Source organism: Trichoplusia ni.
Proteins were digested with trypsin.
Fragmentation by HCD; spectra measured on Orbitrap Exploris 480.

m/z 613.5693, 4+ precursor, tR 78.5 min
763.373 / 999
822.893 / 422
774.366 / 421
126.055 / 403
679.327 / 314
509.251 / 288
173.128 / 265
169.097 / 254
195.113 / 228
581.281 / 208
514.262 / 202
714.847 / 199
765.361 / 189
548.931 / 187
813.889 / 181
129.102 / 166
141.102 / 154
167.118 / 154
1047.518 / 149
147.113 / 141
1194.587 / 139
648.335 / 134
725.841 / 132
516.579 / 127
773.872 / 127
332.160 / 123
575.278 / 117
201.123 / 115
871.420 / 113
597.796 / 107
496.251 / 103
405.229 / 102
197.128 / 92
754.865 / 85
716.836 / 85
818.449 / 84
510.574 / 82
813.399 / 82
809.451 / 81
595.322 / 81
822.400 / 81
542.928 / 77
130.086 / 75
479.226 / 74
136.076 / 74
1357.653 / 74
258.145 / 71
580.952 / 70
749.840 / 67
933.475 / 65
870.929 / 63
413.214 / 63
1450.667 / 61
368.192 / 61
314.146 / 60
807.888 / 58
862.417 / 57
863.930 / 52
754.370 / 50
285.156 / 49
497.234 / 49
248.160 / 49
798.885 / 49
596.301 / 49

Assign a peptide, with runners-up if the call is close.
TVQNAVITVPAYFNDSQRQATK [99%]

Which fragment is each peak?
m/z 763.373: y(13)^2
m/z 679.327: y(11)^2
m/z 509.251: y(13)^3
m/z 173.128: a(2)
m/z 169.097: internal-PA
m/z 514.262: b(5)
m/z 714.847: y(12)^2
m/z 129.102: y(1)-H2O
m/z 141.102: internal-PA-CO
m/z 1047.518: y(9)
m/z 147.113: y(1)
m/z 1194.587: y(10)
m/z 332.160: internal-PAY
m/z 201.123: b(2)
m/z 597.796: y(10)^2
m/z 496.251: b(5)-H2O
m/z 197.128: internal-VP
m/z 754.865: y(13)-NH3^2
m/z 818.449: y(7)
m/z 809.451: b(8)-H2O
m/z 595.322: b(6)-H2O
m/z 130.086: y(1)-NH3
m/z 479.226: internal-PAYF
m/z 136.076: immonium Y
m/z 1357.653: y(11)
m/z 933.475: y(8)
m/z 413.214: internal-VQNA
m/z 314.146: internal-QNA
m/z 754.370: y(13)-H2O^2
m/z 285.156: internal-NAV
m/z 497.234: b(5)-NH3
m/z 248.160: y(2)
m/z 596.301: b(6)-NH3

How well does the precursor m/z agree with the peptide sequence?
That is an error of -3.0 ppm, since the calculated m/z is 613.5711.

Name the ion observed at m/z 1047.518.
The annotation at m/z 1047.518 is y(9), which stands for the last 9 residues (NDSQRQATK), charge 1+.

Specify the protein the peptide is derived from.
Heat shock 70 kDa protein cognate 4 (LOC113506423, A0A7E5WY23), residues 140 to 161; it is shared, with other genes numbering 2.

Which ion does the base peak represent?
m/z 763.373 is labelled y(13)^2, which refers to the last 13 residues (PAYFNDSQRQATK), charge 2+.